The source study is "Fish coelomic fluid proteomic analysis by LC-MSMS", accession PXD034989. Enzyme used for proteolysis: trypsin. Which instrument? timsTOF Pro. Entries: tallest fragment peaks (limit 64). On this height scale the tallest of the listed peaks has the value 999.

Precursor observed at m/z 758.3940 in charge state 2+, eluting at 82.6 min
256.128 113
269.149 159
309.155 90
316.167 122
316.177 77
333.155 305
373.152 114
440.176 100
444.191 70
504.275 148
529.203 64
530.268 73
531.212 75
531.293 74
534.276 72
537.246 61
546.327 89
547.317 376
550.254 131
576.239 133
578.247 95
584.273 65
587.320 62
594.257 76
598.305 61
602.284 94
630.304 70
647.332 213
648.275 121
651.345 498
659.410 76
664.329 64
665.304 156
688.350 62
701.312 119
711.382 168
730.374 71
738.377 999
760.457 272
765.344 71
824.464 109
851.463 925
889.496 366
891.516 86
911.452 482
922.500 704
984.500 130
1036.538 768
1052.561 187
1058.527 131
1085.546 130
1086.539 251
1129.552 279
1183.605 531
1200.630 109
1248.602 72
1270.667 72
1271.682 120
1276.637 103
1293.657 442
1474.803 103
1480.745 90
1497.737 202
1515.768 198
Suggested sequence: GFQFNALSFDTLR - 0.90
Modified residues: none; Calculated monoisotopic mass: 1514.7518 Da; Matched intensity: 47%; Backbone bonds with an ion: 7 of 12; Order taken from the database: G1-Q3, D10-R13
Peaks accounted for:
| m/z | ion |
|---|---|
| 333.155 | b3 |
| 504.275 | y4 |
| 537.246 | int. FQFN |
| 647.332 | y11-H2O^2+ |
| 648.275 | b6-NH3 |
| 651.345 | y5 |
| 665.304 | b6 |
| 738.377 | y6 |
| 851.463 | y7 |
| 922.500 | y8 |
| 1036.538 | y9 |
| 1183.605 | y10 |
| 1293.657 | y11-H2O |
Probably co-isolated: LMAFYETISQAIK, charge 2, m/z 757.90; its peaks: b3 316.167, y5 546.327, y6 659.410, y7 760.457, y8 889.496, y9 1052.561, y11 1270.667